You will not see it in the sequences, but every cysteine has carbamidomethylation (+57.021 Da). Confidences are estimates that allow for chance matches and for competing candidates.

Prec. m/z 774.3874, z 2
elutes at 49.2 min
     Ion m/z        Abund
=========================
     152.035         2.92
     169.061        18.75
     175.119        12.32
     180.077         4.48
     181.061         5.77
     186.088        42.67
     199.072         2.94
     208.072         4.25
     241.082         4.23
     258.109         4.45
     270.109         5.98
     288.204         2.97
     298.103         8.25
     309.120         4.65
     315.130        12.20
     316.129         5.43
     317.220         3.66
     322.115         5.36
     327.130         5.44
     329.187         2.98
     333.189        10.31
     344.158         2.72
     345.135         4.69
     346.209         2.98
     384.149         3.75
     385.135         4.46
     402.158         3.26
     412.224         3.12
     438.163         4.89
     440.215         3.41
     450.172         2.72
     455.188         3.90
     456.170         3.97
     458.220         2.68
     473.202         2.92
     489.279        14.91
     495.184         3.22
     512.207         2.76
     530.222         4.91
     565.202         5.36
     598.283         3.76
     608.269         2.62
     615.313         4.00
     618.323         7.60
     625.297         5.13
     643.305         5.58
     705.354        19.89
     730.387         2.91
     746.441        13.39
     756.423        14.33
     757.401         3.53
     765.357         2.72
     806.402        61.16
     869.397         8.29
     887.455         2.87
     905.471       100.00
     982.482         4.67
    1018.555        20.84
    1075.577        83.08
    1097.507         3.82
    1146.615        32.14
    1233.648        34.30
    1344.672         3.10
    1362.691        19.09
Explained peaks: 175.119 y1+, 333.189 y3+, 489.279 y5+, 618.323 y6+, 705.354 y7+, 806.402 y8+, 905.471 y9+, 1018.555 y10+, 1075.577 y11+, 1146.615 y12+, 1233.648 y13+, 1362.691 y14+, 186.088 b2+, 315.130 b3+, 473.202 b5+, 530.222 b6+, 643.305 b7+, 887.455 y9-H2O+, 1344.672 y14-H2O+, 169.061 b2-NH3+, 298.103 b3-NH3+, 384.149 b4-H2O+, 385.135 b4-NH3+, 455.188 b5-H2O+, 456.170 b5-NH3+, 512.207 b6-H2O+, 625.297 b7-H2O+, 615.313 a7+, 258.109 QE internal
Best match: GQESAGIVTSEGVSAR (confident)
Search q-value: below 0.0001 | Neutral mass: 1546.760 Da

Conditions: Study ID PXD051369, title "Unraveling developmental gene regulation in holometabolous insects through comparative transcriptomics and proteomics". The sample under study is from Bombyx mori. Sample conditions: material: whole animal; time: pupa, day 3 post-pupation; stage: pupa. The protein sample was treated with trypsin for digestion. The peptide ions were fragmented by HCD; the mass spectrometer was Orbitrap Exploris 480.